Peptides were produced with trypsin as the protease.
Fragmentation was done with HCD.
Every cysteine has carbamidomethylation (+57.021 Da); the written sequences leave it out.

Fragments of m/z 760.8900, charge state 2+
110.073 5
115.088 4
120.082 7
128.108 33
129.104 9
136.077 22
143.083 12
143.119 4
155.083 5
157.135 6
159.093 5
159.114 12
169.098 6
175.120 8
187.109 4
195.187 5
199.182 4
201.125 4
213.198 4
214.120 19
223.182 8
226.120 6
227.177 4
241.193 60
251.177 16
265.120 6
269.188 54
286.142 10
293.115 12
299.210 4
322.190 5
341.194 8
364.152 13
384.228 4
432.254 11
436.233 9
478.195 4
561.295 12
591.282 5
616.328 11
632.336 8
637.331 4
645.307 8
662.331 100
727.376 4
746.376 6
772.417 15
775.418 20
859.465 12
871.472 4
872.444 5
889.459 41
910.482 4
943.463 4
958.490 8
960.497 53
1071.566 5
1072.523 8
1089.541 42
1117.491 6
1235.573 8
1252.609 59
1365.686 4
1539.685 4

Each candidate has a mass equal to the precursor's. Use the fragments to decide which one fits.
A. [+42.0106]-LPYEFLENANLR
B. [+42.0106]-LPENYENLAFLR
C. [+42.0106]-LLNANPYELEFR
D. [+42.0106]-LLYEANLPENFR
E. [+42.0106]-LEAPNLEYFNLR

Select D ([+42.0106]-LLYEANLPENFR). Looking at matched b and y ions, we get 2 for A, 2 for B, 5 for C, 16 for D and 2 for E.

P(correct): 0.99
Fragment matches: {"120.082": "Imm-F", "128.108": "a1+", "136.077": "Imm-Y", "175.120": "y1+", "241.193": "a2+", "251.177": "b2-H2O+", "265.120": "internal YE-CO", "269.188": "b2+", "293.115": "internal YE", "322.190": "y2+", "364.152": "internal YEA", "432.254": "b3+", "436.233": "y3+", "478.195": "internal YEAN", "561.295": "b4+", "632.336": "b5+", "645.307": "y5-NH3+", "662.331": "y5+", "746.376": "b6+", "775.418": "y6+", "859.465": "b7+", "889.459": "y7+", "943.463": "y8-NH3+", "960.497": "y8+", "1072.523": "y9-NH3+", "1089.541": "y9+", "1235.573": "y10-NH3+", "1252.609": "y10+", "1365.686": "y11+"}